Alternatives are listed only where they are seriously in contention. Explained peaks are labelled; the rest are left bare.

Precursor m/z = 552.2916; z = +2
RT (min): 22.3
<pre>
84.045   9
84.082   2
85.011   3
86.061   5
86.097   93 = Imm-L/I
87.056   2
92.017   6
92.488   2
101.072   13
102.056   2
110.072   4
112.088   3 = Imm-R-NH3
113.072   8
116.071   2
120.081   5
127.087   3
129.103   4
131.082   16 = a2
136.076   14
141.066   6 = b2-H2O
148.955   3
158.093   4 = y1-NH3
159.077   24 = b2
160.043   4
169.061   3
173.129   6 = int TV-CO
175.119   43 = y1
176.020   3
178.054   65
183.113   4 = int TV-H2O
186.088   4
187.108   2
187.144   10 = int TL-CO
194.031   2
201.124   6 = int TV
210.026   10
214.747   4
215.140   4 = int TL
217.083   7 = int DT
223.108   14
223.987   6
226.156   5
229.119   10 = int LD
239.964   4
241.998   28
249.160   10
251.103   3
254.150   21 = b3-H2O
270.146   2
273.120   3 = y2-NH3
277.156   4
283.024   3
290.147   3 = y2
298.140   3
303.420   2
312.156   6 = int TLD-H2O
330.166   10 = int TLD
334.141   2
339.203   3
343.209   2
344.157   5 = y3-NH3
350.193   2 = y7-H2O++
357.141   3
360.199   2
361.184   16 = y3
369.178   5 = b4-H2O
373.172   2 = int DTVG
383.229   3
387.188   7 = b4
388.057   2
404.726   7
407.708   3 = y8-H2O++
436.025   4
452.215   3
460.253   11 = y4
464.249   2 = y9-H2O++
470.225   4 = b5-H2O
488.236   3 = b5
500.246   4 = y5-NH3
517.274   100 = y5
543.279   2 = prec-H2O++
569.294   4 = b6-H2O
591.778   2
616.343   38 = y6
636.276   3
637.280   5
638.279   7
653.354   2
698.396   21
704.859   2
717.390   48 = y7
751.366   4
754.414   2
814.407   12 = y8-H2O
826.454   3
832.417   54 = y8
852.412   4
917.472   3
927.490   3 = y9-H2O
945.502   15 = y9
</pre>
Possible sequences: {"GTLDTVGVADR": "99%"}
PTMs: none | Elemental formula: C45H78N14O18 | Calculated monoisotopic mass: 1102.5619 Da | Precursor mass error: +6.2 ppm | Measured neutral mass: 1102.569 Da

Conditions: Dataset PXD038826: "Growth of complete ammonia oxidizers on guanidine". The sample is from Candidatus Nitrospira inopinata. Proteomics of the comammox bacterium Nitrospira inopinata grown on guanidine or ammonium as sole substrate. The design compares protein expression between the two substrate treatments, with replicate cultures. Cells lysed in urea/thiourea, reduced with DTT, alkylated with iodoacetamide, trypsin digested, desalted on C18 ZipTips; nanoLC-MS on Q Exactive HF, Orbitrap MS 350-1550 m/z at 120,000 resolution. Enzyme used for proteolysis: trypsin. Note that the data were acquired on Q Exactive HF with HCD fragmentation.